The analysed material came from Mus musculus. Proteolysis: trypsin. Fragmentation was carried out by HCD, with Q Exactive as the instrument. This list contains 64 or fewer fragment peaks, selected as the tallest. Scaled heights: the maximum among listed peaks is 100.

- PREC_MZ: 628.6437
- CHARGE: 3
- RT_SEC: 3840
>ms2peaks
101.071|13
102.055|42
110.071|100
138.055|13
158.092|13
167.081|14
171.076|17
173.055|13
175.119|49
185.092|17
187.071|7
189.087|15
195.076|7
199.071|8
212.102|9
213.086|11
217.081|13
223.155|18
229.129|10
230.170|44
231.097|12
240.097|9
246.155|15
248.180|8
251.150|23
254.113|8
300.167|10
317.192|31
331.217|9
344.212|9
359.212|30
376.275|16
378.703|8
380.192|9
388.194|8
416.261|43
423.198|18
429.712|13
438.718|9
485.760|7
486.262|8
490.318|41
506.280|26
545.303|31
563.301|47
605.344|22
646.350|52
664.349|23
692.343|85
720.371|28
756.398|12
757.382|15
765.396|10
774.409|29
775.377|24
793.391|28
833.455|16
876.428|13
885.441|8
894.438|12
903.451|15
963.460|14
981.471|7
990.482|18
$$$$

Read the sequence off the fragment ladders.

The precursor's neutral mass is 1882.909 Da, given m/z 628.6437 and charge 3+.

y series, read from the C-terminus, starting from water plus a proton (19.018):
y1 175.119: +156.101 = R
y2 246.155: +71.036 = A
y3 317.192: +71.037 = A
y4 416.261: +99.069 = V
y5 545.303: +129.042 = E
y6 646.350: +101.047 = T
y7 774.409: +128.059 = Q
y8 903.451: +129.042 = E
y9 990.482: +87.031 = S
Last y ion to whole peptide (MH+): 893.43 = a stretch of undetermined residues

b ions read from the N-terminal end; the starting point is a proton (1.007):
b1 359.212: +358.205 = E with the terminal +229.16
b2 506.280: +147.068 = F
b3 563.301: +57.021 = G
b4 692.343: +129.042 = E
b5 793.391: +101.048 = T
b6 894.438: +101.047 = T
b7 981.471: +87.033 = S

The spectrum matches (+229.16)-EFGETTSEQTEVAAR, whose calculated mass is 1882.911 Da.

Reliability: confident
Labelled peaks: y1 +R = 175.12; y2 +A = 246.16; y3 +A = 317.19; y4 +V = 416.26; y5 +E = 545.30; y6 +T = 646.35; y7 +Q = 774.41; y8 +E = 903.45; y9 +S = 990.48; b1 +(+229.16)-E = 359.21; b2 +F = 506.28; b3 +G = 563.30; b4 +E = 692.34; b5 +T = 793.39; b6 +T = 894.44; b7 +S = 981.47; y1-NH3 = 158.09; y2-NH3 = 229.13; y3-NH3 = 300.17; y7-H2O = 756.40; y7-NH3 = 757.38; y7-H2O^2 = 378.70; y8-H2O = 885.44; b5-H2O = 775.38; b6-H2O = 876.43; b7-H2O = 963.46; a1 = 331.22; a4 = 664.35; a5 = 765.40; internal TS-H2O = 171.08; internal GE = 187.07; internal TS = 189.09; internal SE-H2O = 199.07; internal ET-H2O = 213.09; internal SE = 217.08; internal ET = 231.10; Q immonium = 101.07; E immonium = 102.06; whole tag = 230.17